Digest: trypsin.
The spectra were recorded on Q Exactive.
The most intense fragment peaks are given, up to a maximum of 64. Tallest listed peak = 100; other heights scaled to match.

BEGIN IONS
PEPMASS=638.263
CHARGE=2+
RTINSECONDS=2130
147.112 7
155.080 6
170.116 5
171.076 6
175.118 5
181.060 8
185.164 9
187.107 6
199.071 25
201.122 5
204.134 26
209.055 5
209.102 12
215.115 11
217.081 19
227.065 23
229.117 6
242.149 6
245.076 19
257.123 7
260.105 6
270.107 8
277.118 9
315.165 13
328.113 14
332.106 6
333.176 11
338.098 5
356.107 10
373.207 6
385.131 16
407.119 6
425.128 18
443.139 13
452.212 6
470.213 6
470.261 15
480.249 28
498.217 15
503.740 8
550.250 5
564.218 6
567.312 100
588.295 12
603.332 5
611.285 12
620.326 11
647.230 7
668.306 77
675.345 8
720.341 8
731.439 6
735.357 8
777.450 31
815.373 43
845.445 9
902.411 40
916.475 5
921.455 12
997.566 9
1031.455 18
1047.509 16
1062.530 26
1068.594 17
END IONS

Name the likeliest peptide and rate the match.
- EDESFGMFEGK (confident, 99%)

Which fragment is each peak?
147.112 [y_1]; 204.134 [y_2]; 333.176 [y_3]; 480.249 [y_4]; 611.285 [y_5]; 668.306 [y_6]; 815.373 [y_7]; 902.411 [y_8]; 1031.455 [y_9]; 245.076 [b_2]; 187.107 [y_2-17]; 315.165 [y_3-18]; 227.065 [b_2-18]; 356.107 [b_3-18]; 443.139 [b_4-18]; 647.230 [b_6-18]; 217.081 [a_2]; 277.118 [internal FE]; 332.106 [internal DES]

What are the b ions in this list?
b2.

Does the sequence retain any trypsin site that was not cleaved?
Count: 0.

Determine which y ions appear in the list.
y1, y2, y3, y4, y5, y6, y7, y8 and y9.